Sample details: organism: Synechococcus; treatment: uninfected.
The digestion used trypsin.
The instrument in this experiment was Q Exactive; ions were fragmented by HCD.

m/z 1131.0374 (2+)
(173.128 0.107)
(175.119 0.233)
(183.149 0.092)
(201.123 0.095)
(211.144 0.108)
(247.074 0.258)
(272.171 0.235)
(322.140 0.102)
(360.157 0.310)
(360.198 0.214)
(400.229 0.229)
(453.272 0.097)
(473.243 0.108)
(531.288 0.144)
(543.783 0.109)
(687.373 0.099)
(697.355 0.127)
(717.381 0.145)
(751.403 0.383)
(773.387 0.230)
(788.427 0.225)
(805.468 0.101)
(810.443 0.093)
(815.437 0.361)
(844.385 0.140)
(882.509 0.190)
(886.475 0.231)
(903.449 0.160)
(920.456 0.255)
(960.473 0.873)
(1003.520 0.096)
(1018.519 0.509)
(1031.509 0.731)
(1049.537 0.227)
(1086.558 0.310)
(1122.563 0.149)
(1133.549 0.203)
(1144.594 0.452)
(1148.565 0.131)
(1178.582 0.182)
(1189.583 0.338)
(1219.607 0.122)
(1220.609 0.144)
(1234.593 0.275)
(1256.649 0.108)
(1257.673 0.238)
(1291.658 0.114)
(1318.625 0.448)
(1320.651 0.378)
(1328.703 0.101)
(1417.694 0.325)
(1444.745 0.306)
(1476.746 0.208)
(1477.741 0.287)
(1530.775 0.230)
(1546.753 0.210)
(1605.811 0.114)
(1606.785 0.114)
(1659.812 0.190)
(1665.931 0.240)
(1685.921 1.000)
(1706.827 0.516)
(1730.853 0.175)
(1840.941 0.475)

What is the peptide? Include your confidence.
MVDGQAELVEGEDFDLIQPR, secure, 99%

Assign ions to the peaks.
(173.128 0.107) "unassigned"
(175.119 0.233) "y_1"
(183.149 0.092) "unassigned"
(201.123 0.095) "unassigned"
(211.144 0.108) "unassigned"
(247.074 0.258) "unassigned"
(272.171 0.235) "y_2"
(322.140 0.102) "unassigned"
(360.157 0.310) "unassigned"
(360.198 0.214) "unassigned"
(400.229 0.229) "y_3"
(453.272 0.097) "unassigned"
(473.243 0.108) "unassigned"
(531.288 0.144) "unassigned"
(543.783 0.109) "unassigned"
(687.373 0.099) "unassigned"
(697.355 0.127) "unassigned"
(717.381 0.145) "unassigned"
(751.403 0.383) "unassigned"
(773.387 0.230) "unassigned"
(788.427 0.225) "unassigned"
(805.468 0.101) "unassigned"
(810.443 0.093) "unassigned"
(815.437 0.361) "unassigned"
(844.385 0.140) "b_8"
(882.509 0.190) "unassigned"
(886.475 0.231) "unassigned"
(903.449 0.160) "unassigned"
(920.456 0.255) "unassigned"
(960.473 0.873) "unassigned"
(1003.520 0.096) "y_8"
(1018.519 0.509) "unassigned"
(1031.509 0.731) "unassigned"
(1049.537 0.227) "unassigned"
(1086.558 0.310) "unassigned"
(1122.563 0.149) "unassigned"
(1133.549 0.203) "unassigned"
(1144.594 0.452) "unassigned"
(1148.565 0.131) "unassigned"
(1178.582 0.182) "unassigned"
(1189.583 0.338) "y_10"
(1219.607 0.122) "unassigned"
(1220.609 0.144) "unassigned"
(1234.593 0.275) "unassigned"
(1256.649 0.108) "unassigned"
(1257.673 0.238) "unassigned"
(1291.658 0.114) "unassigned"
(1318.625 0.448) "y_11"
(1320.651 0.378) "unassigned"
(1328.703 0.101) "unassigned"
(1417.694 0.325) "y_12"
(1444.745 0.306) "unassigned"
(1476.746 0.208) "unassigned"
(1477.741 0.287) "unassigned"
(1530.775 0.230) "y_13"
(1546.753 0.210) "unassigned"
(1605.811 0.114) "unassigned"
(1606.785 0.114) "unassigned"
(1659.812 0.190) "y_14"
(1665.931 0.240) "unassigned"
(1685.921 1.000) "unassigned"
(1706.827 0.516) "unassigned"
(1730.853 0.175) "y_15"
(1840.941 0.475) "unassigned"
Likely interfering peptide: YSFEQQGVTAEVFGGALDGQR/2 at m/z 1130.04, with y_3 (360.198) | y_8 (773.387) | y_9 (920.456) | y_11 (1148.565) | y_12 (1219.607) | y_13 (1320.651) | y_15 (1476.746)